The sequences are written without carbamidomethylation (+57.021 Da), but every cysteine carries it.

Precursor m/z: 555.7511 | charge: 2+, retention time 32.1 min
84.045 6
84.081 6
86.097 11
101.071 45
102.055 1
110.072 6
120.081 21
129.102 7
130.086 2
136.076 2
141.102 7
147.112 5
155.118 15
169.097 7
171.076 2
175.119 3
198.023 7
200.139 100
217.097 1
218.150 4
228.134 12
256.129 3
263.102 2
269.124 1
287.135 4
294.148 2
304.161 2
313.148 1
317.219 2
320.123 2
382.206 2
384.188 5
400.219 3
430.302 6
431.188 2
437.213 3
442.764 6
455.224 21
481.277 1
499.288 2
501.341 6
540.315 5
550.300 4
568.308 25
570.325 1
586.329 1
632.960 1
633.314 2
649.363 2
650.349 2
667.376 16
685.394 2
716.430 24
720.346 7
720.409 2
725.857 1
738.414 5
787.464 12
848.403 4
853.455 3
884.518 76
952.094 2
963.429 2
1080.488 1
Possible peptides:
1. FDGASGLCQR: 90%
Intensity explained: 19%
Backbone bonds with an ion: 6 of 9
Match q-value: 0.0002
Protein match: Calcium-transporting ATPase (A0A5K4FAG2)
Residues: 23-32
Species: Schistosoma mansoni
Annotation: immonium Q-NH3 84.045, immonium L/I 86.097, immonium Q 101.071, immonium F 120.081, y1 175.119, b2 263.102, b3 320.123, y5 633.314, y6 720.346, y8 848.403, y9 963.429

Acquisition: The analysed material came from Schistosoma mansoni. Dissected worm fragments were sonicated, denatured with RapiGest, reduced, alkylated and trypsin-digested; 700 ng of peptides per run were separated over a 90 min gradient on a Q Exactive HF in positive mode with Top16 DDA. Sample details: material: esophageal fragment of adult worm; time: adult, 45 days after mouse infection. Protein digestion was performed with trypsin. Measurements were performed with Q Exactive HF as the instrument.